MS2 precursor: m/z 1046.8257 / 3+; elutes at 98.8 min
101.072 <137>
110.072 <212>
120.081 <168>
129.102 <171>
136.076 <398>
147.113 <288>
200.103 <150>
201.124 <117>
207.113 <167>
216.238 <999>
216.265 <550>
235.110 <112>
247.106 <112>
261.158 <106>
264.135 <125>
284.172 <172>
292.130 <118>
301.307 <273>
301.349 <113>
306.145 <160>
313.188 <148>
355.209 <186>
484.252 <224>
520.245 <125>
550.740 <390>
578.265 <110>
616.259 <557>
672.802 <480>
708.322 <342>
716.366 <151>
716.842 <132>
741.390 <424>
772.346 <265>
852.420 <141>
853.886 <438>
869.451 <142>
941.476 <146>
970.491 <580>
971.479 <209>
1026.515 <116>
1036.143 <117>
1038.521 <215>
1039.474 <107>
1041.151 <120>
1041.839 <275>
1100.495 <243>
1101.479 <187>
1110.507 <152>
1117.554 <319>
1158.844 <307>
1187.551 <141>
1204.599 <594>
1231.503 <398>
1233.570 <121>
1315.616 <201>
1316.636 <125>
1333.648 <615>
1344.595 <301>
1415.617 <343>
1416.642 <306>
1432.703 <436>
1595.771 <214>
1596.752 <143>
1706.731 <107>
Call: AYAANSHQEQMLAQYVESFTQGSIEAHK (0.99)
Modified residues: none; Formula: C136H204N38O46S; Monoisotopic mass: 3137.4513 Da; Error: +1.3 ppm
Fragment annotation: 101.072 Imm-Q | 110.072 Imm-H | 120.081 Imm-F | 129.102 y1-H2O | 136.076 Imm-Y | 147.113 y1 | 200.103 internal-AQ | 201.124 internal-SI | 207.113 a2 | 235.110 b2 | 264.135 internal-QY-CO | 284.172 y2 | 292.130 internal-QY | 306.145 b3 | 313.188 internal-LAQ | 355.209 y3 | 484.252 y4 | 550.740 b10^2 | 578.265 b6 | 616.259 b11^2 | 672.802 b12^2 | 708.322 b13^2 | 741.390 y7 | 772.346 b14^2 | 852.420 y8-NH3 | 853.886 b15^2 | 869.451 y8 | 970.491 y9 | 1041.151 parent-NH3^3 | 1100.495 b10 | 1117.554 y10 | 1187.551 y11-NH3 | 1204.599 y11 | 1231.503 b11 | 1315.616 y12-H2O | 1316.636 y12-NH3 | 1333.648 y12 | 1344.595 b12 | 1415.617 b13 | 1432.703 y13 | 1595.771 y14 | 1706.731 b15

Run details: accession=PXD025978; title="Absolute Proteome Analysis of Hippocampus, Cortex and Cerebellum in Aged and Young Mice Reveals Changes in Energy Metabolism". The sample was sourced from Mus musculus. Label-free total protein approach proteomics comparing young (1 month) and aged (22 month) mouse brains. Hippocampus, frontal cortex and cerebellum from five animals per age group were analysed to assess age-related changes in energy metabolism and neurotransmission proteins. Sample conditions: strain: C57BL/10J; extract: SDS lysate, MED FASP LysC and trypsin digest. Proteins were subjected to digestion with trypsin. Fragmentation: HCD; instrument: Q Exactive HF.